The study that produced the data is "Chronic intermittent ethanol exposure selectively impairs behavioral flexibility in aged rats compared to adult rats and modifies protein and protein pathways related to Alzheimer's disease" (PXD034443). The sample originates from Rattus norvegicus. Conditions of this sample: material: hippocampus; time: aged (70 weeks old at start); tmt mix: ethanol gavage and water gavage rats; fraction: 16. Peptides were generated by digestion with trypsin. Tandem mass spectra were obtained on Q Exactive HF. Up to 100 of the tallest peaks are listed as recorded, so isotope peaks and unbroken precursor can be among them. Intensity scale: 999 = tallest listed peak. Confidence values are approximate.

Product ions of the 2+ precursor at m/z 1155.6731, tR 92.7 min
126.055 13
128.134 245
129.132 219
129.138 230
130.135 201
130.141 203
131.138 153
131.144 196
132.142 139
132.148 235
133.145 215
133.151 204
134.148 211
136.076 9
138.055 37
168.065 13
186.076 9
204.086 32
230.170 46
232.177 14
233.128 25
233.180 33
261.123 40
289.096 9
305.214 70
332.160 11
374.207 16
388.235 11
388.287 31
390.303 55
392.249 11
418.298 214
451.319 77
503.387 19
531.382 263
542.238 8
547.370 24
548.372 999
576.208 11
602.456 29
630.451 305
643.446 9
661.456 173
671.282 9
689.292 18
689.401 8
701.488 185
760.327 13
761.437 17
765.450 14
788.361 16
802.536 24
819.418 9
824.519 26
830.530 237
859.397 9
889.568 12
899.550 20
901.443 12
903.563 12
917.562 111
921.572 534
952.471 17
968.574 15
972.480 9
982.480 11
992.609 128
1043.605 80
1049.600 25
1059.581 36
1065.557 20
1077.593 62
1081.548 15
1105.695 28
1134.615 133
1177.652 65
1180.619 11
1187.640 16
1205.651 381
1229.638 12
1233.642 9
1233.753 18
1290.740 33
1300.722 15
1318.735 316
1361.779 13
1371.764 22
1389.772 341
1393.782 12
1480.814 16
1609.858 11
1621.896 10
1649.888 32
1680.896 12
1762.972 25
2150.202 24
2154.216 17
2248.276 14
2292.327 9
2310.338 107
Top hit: (+304.21)-LLVAESC(+57.02)GALAPYLPK(+304.21) - 99%
Calculated mass: 2309.3314 Da; Error: +0.1 ppm; Explained intensity: 92%; Backbone bonds with an ion: 15 of 15; Protein's organism: Rattus norvegicus; Neutral mass: 2309.332 Da; Stretches of unproven order: none
Peak labels:
- 128.134: tag reporter
- 129.132: tag reporter
- 129.138: tag reporter
- 130.135: tag reporter
- 130.141: tag reporter
- 131.138: tag reporter
- 131.144: tag reporter
- 132.142: tag reporter
- 132.148: tag reporter
- 133.145: tag reporter
- 133.151: tag reporter
- 134.148: tag reporter
- 136.076: imm. Y
- 233.128: PY-CO internal
- 261.123: PY internal
- 289.096: C(+57.02)GA internal
- 305.214: tag ion
- 332.160: APY internal
- 374.207: PYL internal
- 390.303: a1
- 418.298: b1
- 451.319: y1
- 503.387: a2
- 531.382: b2
- 548.372: y2
- 602.456: a3
- 630.451: b3
- 643.446: y3-H2O
- 661.456: y3
- 701.488: b4
- 802.536: a5
- 824.519: y4
- 830.530: b5
- 889.568: a6
- 899.550: b6-H2O
- 917.562: b6
- 921.572: y5
- 992.609: y6
- 1049.600: a7
- 1059.581: b7-H2O
- 1077.593: b7
- 1105.695: y7
- 1134.615: b8
- 1177.652: a9
- 1187.640: b9-H2O
- 1205.651: b9
- 1233.753: y9
- 1290.740: a10
- 1300.722: b10-H2O
- 1318.735: b10
- 1361.779: a11
- 1371.764: b11-H2O
- 1389.772: b11
- 1393.782: y10
- 1480.814: y11
- 1609.858: y12
- 1621.896: a13
- 1649.888: b13
- 1680.896: y13
- 1762.972: b14
- 2310.338: parent